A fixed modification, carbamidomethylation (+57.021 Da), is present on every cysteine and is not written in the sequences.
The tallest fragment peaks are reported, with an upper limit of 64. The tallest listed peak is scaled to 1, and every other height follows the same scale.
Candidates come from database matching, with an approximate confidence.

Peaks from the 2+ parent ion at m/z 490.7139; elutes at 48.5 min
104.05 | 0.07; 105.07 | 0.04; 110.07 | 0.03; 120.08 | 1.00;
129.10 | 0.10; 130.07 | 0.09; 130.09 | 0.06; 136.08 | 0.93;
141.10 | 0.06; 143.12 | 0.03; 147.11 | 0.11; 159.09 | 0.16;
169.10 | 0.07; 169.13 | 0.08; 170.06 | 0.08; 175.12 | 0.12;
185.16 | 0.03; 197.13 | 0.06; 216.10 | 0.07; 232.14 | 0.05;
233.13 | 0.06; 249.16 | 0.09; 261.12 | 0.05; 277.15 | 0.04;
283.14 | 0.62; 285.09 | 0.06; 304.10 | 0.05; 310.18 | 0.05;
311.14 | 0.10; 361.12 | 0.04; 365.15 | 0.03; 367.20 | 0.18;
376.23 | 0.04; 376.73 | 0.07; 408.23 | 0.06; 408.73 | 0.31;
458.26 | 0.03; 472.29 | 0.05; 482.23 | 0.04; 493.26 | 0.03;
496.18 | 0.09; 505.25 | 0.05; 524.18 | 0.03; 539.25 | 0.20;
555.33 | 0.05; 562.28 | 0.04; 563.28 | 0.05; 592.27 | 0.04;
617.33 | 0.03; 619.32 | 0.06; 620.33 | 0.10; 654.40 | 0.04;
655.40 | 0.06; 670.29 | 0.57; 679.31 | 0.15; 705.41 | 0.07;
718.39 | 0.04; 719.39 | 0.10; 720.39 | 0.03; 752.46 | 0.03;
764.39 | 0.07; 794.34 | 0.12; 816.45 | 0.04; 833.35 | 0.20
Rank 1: FYMGDGYK
Est. probability: 99%
Other possibilities: none
Modified residues: none
Calculated mass: 979.4110 Da
Mass error: +2.3 ppm
Precursor neutral mass: 979.413 Da
Stretches of unproven order: none
Matched peaks:
imm. M: 104.05
imm. F: 120.08
y1-H2O: 129.10
y1-NH3: 130.09
imm. Y: 136.08
y1: 147.11
y5-H2O++: 261.12
a2: 283.14
MGD internal: 304.10
y2: 310.18
b2: 311.14
MGDG internal: 361.12
y3: 367.20
y4: 482.23
y5: 539.25
y6: 670.29
y7: 833.35

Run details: The material is from Marchantia polymorpha. The protease here was trypsin. MS/MS on Q Exactive Plus, fragmentation by HCD.